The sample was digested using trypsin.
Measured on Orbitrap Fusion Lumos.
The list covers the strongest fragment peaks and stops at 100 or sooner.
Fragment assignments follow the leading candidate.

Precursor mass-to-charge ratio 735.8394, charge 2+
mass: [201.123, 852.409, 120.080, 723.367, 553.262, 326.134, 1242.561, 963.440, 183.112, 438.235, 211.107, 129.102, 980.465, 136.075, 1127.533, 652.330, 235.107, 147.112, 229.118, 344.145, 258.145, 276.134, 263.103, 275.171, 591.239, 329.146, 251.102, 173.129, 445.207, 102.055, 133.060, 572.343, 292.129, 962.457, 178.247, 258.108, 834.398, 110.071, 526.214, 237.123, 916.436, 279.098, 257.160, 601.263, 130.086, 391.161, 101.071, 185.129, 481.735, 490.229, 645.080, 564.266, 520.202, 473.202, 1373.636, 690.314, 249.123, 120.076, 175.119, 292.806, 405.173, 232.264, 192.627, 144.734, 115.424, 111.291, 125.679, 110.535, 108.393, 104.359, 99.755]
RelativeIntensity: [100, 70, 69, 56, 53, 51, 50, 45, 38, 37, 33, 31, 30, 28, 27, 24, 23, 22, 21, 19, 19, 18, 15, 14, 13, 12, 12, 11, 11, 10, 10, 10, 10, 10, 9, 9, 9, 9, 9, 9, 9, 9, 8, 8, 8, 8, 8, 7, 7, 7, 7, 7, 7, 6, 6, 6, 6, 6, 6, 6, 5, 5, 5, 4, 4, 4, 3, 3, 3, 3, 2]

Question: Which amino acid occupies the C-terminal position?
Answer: It is lysine (K).

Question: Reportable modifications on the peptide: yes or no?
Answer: No, there is none to report.

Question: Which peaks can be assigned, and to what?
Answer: y1 +K at 147.112 | y2 +Q at 275.171 | y3 +Y at 438.235 | y4 +D at 553.262 | y5 +V at 652.330 | y6 +A at 723.367 | y7 +E at 852.409 | y8 +Q at 980.465 | y9 +F at 1127.533 | y9(2+) at 564.266 | y10 +D at 1242.561 | b2 +EV at 229.118 | b3 +D at 344.145 | y1-18 at 129.102 | y1-17 at 130.086 | y2-18 at 257.160 | y2-17 at 258.145 | y7-18 at 834.398 | y8-18 at 962.457 | y8-17 at 963.440 | y8-18(2+) at 481.735 | b2-18 at 211.107 | b3-18 at 326.134 | b4-18 at 473.202 | b5-18 at 601.263 | a1 at 102.055 | a2 at 201.123 | int(DF-28) at 235.107 | int(DY-28) at 251.102 | int(QE) at 258.108 | int(DF) at 263.103 | int(FQ) at 276.134 | int(DY) at 279.098 | int(YQ) at 292.129 | int(QEA) at 329.146 | int(DFQ) at 391.161 | int(VDFQ) at 490.229 | int(DFQE) at 520.202 | Imm-Q at 101.071 | Imm-F at 120.080 | Imm-Y at 136.075

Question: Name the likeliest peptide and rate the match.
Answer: EVDFQEAVDYQK (confident, 99%)